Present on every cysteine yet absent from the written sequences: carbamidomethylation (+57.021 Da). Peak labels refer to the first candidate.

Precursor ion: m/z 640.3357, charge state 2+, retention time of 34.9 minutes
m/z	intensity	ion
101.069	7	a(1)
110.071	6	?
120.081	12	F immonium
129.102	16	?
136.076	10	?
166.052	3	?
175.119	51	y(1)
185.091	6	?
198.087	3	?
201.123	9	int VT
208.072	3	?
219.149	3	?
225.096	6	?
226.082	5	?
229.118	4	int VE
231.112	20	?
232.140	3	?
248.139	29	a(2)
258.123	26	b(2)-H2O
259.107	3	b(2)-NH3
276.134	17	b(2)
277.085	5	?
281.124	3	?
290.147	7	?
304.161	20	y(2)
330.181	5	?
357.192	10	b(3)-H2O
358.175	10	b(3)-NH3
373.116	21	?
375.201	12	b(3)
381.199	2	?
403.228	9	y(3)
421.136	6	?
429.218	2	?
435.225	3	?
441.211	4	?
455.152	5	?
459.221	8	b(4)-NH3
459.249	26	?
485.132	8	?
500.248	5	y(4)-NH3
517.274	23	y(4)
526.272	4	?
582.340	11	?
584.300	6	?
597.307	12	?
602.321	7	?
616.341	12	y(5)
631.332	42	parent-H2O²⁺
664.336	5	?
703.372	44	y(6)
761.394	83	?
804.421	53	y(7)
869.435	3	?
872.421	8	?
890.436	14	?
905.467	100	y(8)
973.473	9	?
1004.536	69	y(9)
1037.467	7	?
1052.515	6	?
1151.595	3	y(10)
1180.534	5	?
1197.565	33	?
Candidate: QFVTTSVNVER
Probability: 0.99
Molecular formula: C55H90N16O19
Calculated mass: 1278.6568 Da
Precursor mass error: +0.0 ppm
Cleavages seen: 10 of 10
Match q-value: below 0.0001
From protein: Dihydroneopterin aldolase/epimerase domain-containing protein (SMACR_04808, A0A8S8ZRG6)
Location: 209-219
Protein's organism: Sordaria macrospora
Measured neutral mass: 1278.657 Da
Order taken from the database: none
Looks chimeric with: QNM(+15.99)EPFNLDR (2+, m/z 640.29): y(2) (290.147), y(5) (664.336), y(6) (761.394), y(7) (890.436), y(8) (1037.467)

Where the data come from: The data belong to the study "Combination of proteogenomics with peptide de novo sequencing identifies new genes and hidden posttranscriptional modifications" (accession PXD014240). Sample from Sordaria macrospora. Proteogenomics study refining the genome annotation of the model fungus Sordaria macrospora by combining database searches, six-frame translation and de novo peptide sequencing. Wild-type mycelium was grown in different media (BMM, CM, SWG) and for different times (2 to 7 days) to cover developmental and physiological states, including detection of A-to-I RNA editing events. The sample: strain: R19027 (wild type); genotype: wild type; genome: PRJNA391581; material: mycelium; time: 7 days; medium: BMM liquid medium; method: trypsin digestion, pH 8. The protease here was trypsin.